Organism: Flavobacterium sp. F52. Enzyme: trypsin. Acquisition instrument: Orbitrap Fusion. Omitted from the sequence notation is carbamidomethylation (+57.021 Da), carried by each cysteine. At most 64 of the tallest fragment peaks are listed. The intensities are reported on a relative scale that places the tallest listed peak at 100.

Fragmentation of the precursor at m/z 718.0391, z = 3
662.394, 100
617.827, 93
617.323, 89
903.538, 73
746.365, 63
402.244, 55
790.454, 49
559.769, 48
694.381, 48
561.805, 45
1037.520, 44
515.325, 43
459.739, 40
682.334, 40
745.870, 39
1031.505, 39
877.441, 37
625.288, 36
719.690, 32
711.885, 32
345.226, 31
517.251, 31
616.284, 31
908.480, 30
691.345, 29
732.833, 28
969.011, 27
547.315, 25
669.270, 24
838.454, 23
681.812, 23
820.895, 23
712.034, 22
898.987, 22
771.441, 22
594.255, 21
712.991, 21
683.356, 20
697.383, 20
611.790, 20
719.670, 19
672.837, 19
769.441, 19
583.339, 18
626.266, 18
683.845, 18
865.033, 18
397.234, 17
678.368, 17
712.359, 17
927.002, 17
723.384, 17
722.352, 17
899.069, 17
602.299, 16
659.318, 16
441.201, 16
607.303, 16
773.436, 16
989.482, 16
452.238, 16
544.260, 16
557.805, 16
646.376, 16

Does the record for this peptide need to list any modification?
Yes, the peptide has deamidation on N8.

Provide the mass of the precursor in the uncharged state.
2151.095 Da, where the mass equals 3 times (m/z − 1.00728).

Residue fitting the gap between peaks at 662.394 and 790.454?
A residue mass of 128.059, that of glutamine (Q), matches the observed gap of 128.060.

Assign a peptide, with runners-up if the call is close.
VPYKGELN[+0.9840]ESMLQFIGGLR - strong

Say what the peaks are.
345.226: y3 | 402.244: y4 | 515.325: y5 | 559.769: b10++ | 616.284: b11-H2O++ | 617.323: y11-NH3++ | 617.827: y11-NH3++ isotope | 625.288: b11++ | 662.394: y6 | 672.837: b12-H2O++ | 712.034: precursor-H2O+++ | 712.359: precursor-NH3+++ | 745.870: b13++ | 746.365: b13++ isotope | 773.436: y7-NH3 | 790.454: y7 | 903.538: y8 | 1031.505: b9

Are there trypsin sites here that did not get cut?
1: after K4.

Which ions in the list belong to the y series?
y3, y4, y5, y6, y7 and y8.

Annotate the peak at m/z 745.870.
Peak at m/z 745.870, assigned b13++: the first 13 residues (VPYKGELNESMLQ), charge 2+.